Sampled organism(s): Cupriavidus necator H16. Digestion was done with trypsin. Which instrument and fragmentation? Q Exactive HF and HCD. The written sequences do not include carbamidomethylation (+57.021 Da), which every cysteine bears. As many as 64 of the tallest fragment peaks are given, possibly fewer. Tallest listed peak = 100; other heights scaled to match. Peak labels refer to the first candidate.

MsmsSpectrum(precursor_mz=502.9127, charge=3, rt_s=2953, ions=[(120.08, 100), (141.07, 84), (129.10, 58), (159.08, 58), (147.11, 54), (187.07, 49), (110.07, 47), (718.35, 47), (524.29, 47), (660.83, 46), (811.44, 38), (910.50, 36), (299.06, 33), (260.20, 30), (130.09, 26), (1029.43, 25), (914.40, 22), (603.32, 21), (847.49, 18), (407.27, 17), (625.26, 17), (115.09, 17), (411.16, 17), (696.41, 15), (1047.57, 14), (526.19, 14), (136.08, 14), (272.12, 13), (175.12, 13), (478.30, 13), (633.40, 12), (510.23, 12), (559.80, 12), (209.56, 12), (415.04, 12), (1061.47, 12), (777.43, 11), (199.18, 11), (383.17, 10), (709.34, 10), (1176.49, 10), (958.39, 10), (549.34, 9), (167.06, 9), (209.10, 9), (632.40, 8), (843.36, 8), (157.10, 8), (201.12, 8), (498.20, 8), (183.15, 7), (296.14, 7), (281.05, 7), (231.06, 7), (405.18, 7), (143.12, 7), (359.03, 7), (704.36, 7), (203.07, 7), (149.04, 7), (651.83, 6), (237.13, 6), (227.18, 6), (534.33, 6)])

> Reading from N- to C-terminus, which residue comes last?
That is lysine (K).

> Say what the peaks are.
ion	m/z
immonium F	120.08
y1-H2O	129.10
a2	159.08
y1	147.11
b2	187.07
immonium H	110.07
y13^2	718.35
y9^2	524.29
y12^2	660.83
y7	811.44
y8	910.50
y2	260.20
y1-NH3	130.09
b10	1029.43
y11^2	603.32
y3	407.27
int. DSAH	411.16
y6	696.41
y9	1047.57
y4	478.30
y10^2	559.80
y13-H2O^2	709.34
b9	958.39
y5	549.34
int. AH	209.10
int. SAH	296.14
int. DD	231.06
int. DFAA	405.18
int. DS	203.07
y12-H2O^2	651.83
int. HV	237.13

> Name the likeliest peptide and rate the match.
ADDSAHVDFAAFLK (confidence 0.99)

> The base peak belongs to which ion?
Ion: immonium F. m/z: 120.08. Corresponds to the immonium ion of phenylalanine.